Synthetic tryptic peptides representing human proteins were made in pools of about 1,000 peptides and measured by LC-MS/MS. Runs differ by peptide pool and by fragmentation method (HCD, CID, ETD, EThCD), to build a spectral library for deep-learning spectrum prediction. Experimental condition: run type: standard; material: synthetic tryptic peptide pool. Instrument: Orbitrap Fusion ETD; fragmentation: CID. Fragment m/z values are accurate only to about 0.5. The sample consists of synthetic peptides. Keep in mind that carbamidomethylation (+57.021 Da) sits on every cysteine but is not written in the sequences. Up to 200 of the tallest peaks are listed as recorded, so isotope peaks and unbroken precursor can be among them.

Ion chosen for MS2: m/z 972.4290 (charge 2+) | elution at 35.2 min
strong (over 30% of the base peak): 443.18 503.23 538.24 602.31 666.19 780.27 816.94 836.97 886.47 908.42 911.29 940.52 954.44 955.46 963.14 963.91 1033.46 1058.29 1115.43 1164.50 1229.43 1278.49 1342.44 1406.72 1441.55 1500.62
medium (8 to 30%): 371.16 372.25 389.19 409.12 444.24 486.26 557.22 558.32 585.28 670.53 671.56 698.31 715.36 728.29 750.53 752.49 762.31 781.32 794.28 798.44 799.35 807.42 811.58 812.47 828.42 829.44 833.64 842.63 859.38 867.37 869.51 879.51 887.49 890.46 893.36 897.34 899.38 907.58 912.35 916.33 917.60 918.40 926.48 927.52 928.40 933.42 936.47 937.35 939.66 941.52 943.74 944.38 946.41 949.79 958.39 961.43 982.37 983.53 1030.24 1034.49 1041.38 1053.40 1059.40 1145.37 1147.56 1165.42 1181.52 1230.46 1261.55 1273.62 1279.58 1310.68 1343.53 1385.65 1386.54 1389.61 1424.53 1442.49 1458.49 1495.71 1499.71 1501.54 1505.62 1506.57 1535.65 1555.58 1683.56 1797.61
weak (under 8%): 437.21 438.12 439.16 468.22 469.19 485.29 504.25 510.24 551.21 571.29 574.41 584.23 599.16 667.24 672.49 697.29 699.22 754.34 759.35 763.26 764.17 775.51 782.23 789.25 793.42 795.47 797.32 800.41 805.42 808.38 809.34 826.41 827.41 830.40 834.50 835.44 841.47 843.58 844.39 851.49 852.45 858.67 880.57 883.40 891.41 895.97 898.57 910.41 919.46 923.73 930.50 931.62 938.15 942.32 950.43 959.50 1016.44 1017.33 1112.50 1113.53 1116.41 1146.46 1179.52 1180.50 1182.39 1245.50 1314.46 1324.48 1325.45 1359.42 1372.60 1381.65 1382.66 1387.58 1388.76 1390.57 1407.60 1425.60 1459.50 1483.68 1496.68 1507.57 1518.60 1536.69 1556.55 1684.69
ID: [-17.0265]-QCHEQNMFGNIVNQNK (99%)
Chemical formula: C80H122N26O27S2
Calculated mass: 1942.8414 Da
Precursor mass error: +1.0 ppm
Cleavages seen: 12 of 15
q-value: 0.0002
Neutral mass: 1942.843 Da
Order taken from the database: Q1-C2, Q14-K16
Ion assignments: y3 at 389.19; y4 at 503.23; y5 at 602.31; y6 at 715.36; y7 at 829.44; y8 at 886.47; y9 at 1033.46; y10 at 1164.50; y11 at 1278.49; y12 at 1406.72; y13 at 1535.65; y14(2+) at 836.97; b3 at 409.12; b4 at 538.24; b5 at 666.19; b6 at 780.27; b7 at 911.29; b8 at 1058.29; b9 at 1115.43; b10 at 1229.43; b11 at 1342.44; b12 at 1441.55; b13 at 1555.58; y3-18 at 371.16; y4-18 at 485.29; y5-17 at 585.28; y6-17 at 698.31; y10-17 at 1147.56; y11-17 at 1261.55; y12-17 at 1389.61; b6-18 at 762.31; b7-18 at 893.36; b8-17 at 1041.38; b11-18 at 1324.48; b12-17 at 1424.53; a4 at 510.24; p-18(2+) at 963.14; y4 13C at 504.25; b5 13C at 667.24; y6-17 13C at 699.22; b6 13C at 781.32; y7 13C at 830.40; y8 13C at 887.49; b7 13C at 912.35; y9 13C at 1034.49; b8 13C at 1059.40; b9 13C at 1116.41; y10 13C at 1165.42; b10 13C at 1230.46; y11 13C at 1279.58; b11 13C at 1343.53; y12-17 13C at 1390.57; y12 13C at 1407.60; b12-17 13C at 1425.60; b12 13C at 1442.49; y13 13C at 1536.69; b13 13C at 1556.55